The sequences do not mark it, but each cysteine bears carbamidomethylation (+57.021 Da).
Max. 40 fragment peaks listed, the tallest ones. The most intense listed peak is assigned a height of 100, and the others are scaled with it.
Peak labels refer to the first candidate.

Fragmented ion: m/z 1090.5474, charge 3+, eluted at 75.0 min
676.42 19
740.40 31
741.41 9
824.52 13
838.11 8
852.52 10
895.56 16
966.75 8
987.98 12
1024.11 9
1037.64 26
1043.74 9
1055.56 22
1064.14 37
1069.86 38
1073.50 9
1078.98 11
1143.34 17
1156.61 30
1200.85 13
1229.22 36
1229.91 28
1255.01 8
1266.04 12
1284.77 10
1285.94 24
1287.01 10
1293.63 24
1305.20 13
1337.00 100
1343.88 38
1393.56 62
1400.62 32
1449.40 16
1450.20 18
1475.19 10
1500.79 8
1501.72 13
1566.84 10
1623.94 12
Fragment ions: none
Likeliest peptide: not identified

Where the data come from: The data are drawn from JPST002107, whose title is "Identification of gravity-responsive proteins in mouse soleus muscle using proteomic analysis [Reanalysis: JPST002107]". Organism of origin: Mus musculus. The sample: strain: C57BL/6J; material: soleus muscle; treatment: hindlimb unloading. Cleaved with trypsin. Spectra from LTQ Orbitrap Elite. Fragments were measured at unit resolution, so match them within 0.5 m/z.